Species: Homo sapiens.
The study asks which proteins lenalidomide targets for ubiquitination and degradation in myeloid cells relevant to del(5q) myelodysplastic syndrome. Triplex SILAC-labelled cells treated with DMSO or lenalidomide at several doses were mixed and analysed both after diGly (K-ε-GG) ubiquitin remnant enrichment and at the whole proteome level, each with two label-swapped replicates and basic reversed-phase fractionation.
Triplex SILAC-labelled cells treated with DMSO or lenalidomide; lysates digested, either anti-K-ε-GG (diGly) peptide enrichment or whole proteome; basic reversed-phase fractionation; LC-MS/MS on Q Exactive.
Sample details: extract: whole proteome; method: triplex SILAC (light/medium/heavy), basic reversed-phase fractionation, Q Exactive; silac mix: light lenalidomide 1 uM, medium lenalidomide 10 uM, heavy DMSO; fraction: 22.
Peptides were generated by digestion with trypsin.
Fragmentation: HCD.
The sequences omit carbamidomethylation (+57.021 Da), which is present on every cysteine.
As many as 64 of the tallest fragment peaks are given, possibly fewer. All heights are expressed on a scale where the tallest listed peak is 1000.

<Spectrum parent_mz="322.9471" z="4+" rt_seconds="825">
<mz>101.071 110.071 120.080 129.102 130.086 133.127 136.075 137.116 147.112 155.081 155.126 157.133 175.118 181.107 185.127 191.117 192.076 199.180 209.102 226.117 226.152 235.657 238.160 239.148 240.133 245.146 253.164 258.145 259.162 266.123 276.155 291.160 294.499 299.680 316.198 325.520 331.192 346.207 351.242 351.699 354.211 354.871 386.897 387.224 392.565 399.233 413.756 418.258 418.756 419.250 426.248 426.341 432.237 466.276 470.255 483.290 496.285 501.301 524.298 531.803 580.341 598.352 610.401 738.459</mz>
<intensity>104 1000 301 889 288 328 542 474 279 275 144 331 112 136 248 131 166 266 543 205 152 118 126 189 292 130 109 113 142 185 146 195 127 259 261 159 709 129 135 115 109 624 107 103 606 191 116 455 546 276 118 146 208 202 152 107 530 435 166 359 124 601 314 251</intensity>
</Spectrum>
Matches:
1. LLAHQKPPKEK: 0.99
Mods: none
Explained intensity: 53%
Cleavages seen: 7 of 10
From protein: ATP-dependent 6-phosphofructokinase, liver type (PFKL, P17858)
Position in protein: 387-397
Measured neutral mass: 1287.759 Da
Order not shown by the fragments: H4-K6, P8-K9
Labelled peaks: Q immonium at 101.071; H immonium at 110.071; y1-H2O at 129.102; y1-NH3 at 130.086; y1 at 147.112; int. LA-CO at 157.133; int. AH-CO at 181.107; int. LA at 185.127; a2 at 199.180; int. AH at 209.102; int. KP at 226.152; y2-H2O at 258.145; int. HQ at 266.123; y2 at 276.155; y5 2+ at 299.680; y8 3+ at 331.192; int. QKP at 354.211; y9 3+ at 354.871; y3-NH3 at 387.224; y10 3+ at 392.565; y4-H2O at 483.290; y8 2+ at 496.285; y4 at 501.301; y9 2+ at 531.803; y5-H2O at 580.341; y5 at 598.352